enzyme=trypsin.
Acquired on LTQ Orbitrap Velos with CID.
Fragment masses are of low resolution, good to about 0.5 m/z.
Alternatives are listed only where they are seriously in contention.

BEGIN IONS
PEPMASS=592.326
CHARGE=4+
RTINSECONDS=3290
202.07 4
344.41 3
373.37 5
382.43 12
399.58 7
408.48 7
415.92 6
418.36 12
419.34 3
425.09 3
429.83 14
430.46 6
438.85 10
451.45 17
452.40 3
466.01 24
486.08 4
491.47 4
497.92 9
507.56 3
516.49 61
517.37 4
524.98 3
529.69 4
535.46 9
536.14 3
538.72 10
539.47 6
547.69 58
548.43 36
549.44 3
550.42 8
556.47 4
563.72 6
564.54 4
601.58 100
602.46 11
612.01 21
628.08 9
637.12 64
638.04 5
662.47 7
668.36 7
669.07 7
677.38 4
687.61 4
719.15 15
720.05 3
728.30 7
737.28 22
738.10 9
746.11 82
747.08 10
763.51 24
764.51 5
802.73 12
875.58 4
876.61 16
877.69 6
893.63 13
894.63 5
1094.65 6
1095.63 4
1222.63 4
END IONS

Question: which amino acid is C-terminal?
Lysine, K.

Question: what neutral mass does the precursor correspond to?
2365.275 Da. Working: subtract the proton mass 1.00728 from the m/z, then multiply by 4.

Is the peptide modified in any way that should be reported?
Yes, the peptide has an iTRAQ 8-plex tag on the N-terminus, dioxidation on W6 and an iTRAQ 8-plex tag on K15.

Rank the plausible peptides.
[+304.2054]-LEDTLW[+31.9898]AGLTDQHVK[+304.2054] (confidence 90%)

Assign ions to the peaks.
344.41 y3²⁺, 382.43 y7³⁺ or b4²⁺, 408.48 y4²⁺, 418.36 b1, 419.34 b1 M+1, 438.85 b5²⁺, 451.45 y1, 452.40 y1 M+1, 466.01 y5²⁺, 497.92 y10³⁺, 516.49 y6²⁺, 535.46 y11³⁺, 550.42 y2, 601.58 y8²⁺, 612.01 b8²⁺, 628.08 y9-H2O²⁺, 637.12 y9²⁺, 662.47 b3, 668.36 b9²⁺, 687.61 y3, 719.15 b10²⁺, 746.11 y10²⁺, 763.51 b4, 764.51 b4 M+1, 802.73 y11²⁺, 876.61 b5, 877.69 b5 M+1, 1094.65 b6, 1095.63 b6 M+1, 1222.63 b8

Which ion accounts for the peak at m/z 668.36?
The ion at m/z 668.36 is b9²⁺, corresponding to the first 9 residues (LEDTLWAGL), charge 2+.

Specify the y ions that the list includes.
y1, y2, y3, y4, y5, y6, y8, y9, y10 and y11.